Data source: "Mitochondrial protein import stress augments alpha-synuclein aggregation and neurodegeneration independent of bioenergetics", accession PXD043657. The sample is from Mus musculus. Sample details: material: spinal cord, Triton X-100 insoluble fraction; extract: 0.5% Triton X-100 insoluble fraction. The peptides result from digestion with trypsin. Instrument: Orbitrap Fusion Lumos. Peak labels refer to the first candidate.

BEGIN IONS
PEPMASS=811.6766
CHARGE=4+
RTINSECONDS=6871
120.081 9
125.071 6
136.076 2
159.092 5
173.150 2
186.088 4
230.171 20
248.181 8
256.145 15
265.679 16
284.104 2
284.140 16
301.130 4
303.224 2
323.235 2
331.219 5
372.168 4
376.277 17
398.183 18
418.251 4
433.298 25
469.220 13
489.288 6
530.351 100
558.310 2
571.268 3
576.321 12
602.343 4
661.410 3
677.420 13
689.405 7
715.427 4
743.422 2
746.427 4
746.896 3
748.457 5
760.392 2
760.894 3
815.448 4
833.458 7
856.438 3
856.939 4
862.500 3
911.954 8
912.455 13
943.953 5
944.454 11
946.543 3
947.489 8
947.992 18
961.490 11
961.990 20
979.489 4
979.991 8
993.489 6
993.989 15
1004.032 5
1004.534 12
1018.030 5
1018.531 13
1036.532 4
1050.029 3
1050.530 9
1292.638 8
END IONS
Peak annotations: y1 376.277, y2 433.298, y3 530.351, y3++ 265.679, y4 677.420, y5 748.457, y6 862.500, b1 331.219, b2 418.251, b3 489.288, b4 576.321, b5 689.405, b6 746.427, b7 833.458, b8 946.543, b11 1292.638, b13++ 760.392, b16++ 943.953, b17++ 993.489, b18++ 1050.029, b4-H2O 558.310, b7-H2O 815.448, a1 303.224, a5 661.410, internal-NA 186.088, internal-PW-CO 256.145, internal-PW 284.140, internal-WN 301.130, internal-WNA 372.168, internal-PWN 398.183, internal-PWNA 469.220, imm(F) 120.081, imm(Y) 136.076, imm(W) 159.092, tag ion 230.171, b13++ iso1 760.894, b16++ iso1 944.454, b17++ iso1 993.989
Best hit: (tmt)-TSASIGSLC(cam)ADARM(ox)YGVLPWNAFPGK(tmt)
Match confidence: confident, 99%
Calculated monoisotopic mass: 3242.6622 Da
Explained intensity: 69%
Backbone bonds with an ion: 19 of 25
Source protein: Myelin proteolipid protein (Plp1, P60202)
Residues: 193-218
Precursor neutral mass: 3242.677 Da
Stretches of unproven order: C9-D11, A12-R13, M14-G16, P19-W20